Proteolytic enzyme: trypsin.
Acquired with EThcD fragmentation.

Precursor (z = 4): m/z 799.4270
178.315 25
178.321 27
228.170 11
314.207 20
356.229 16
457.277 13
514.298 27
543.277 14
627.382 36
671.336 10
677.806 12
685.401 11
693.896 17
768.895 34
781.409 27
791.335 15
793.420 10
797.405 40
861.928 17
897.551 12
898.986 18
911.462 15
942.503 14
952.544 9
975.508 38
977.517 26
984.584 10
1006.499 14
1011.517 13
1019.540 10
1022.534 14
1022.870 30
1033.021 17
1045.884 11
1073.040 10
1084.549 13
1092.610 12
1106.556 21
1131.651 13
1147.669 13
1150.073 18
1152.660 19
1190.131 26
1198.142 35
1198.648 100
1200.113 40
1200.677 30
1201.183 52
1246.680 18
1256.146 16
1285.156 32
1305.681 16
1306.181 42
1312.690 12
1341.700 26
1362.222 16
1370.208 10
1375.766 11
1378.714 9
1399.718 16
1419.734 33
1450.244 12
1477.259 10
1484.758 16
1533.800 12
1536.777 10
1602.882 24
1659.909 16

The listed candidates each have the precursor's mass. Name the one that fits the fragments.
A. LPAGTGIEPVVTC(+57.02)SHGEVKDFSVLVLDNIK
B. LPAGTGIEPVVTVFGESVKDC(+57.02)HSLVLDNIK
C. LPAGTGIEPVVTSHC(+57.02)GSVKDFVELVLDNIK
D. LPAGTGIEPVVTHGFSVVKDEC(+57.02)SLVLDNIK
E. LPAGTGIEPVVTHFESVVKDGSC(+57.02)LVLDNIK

Answer: A
Number of matched b, y, c and z ions: 37 for A, 20 for B, 23 for C, 18 for D and 18 for E.

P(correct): 99%
Assigned peaks:
ion	m/z
c_25++ M+1	1306.18
c_16++	797.41
c_19++	975.51
c_7	627.38
c_15++	768.90
c_27++	1419.73
z_23++	1285.16
c_6	514.30
z_24++	1341.70
z_14	1602.88
c_21++	1106.56
c_12	1152.66
z_11	1246.68
z_16++	898.99
c_22++	1150.07
c_17++	861.93
c_20++	1033.02
c_4	356.23
c_25++	1305.68
c_26++	1362.22
c_24++	1256.15
z_28++	1484.76
c_14	1399.72
z_15	1659.91
c_18++	911.46
z_17++	942.50
z_10	1131.65
c_5	457.28
y_10	1147.67
c_13	1312.69
z_8	897.55
z_6	685.40
c_2	228.17
z_19++	1073.04
z_25++	1370.21
c_15	1536.78
z_9	984.58
c_10	952.54